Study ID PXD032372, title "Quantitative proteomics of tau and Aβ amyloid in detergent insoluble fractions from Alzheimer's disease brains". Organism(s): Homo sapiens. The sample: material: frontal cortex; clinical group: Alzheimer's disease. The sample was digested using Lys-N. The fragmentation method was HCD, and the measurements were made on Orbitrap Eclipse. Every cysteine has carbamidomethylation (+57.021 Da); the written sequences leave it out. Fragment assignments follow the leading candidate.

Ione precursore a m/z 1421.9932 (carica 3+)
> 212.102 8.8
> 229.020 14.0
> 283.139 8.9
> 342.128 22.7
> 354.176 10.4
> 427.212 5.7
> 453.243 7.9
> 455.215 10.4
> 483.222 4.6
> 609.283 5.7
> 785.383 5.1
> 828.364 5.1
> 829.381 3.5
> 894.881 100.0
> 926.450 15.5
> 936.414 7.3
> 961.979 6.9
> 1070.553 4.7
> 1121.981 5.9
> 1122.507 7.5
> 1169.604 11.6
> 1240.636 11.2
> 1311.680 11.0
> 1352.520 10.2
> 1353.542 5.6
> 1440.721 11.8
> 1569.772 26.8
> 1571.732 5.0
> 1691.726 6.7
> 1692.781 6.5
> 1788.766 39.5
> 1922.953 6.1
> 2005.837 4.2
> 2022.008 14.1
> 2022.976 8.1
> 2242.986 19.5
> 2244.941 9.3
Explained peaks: 936.414 -> y8; 1352.520 -> y12; 1691.726 -> y15; 1788.766 -> y16; 894.881 -> y16^2; 2242.986 -> y20; 1121.981 -> y20^2; 1070.553 -> b10; 1169.604 -> b11; 1240.636 -> b12; 1311.680 -> b13; 1440.721 -> b14; 1569.772 -> b15; 785.383 -> b15^2; 926.450 -> b18^2; 1922.953 -> b19; 961.979 -> b19^2; 2022.008 -> b20; 212.102 -> internal-PN; 283.139 -> internal-PNA; 342.128 -> internal-PDE; 354.176 -> internal-PNAA; 453.243 -> internal-PNAAV; 455.215 -> internal-PDEI
Call: KLGLGIDEDEVAAEEPNAAVPDEIPPLEGDEDASRMEEVD
Estimated confidence: 90%
Elemental formula: C179H283N45O73S; Precursor mass error: +1.0 ppm; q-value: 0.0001; From protein: Heat shock protein HSP 90-beta (HSP90AB1, P08238); Protein positions: 685-724; Species: Homo sapiens; Order taken from the database: K1-E10, P16-A18, P21-I24, P26-E28, G29-D32, A33-D40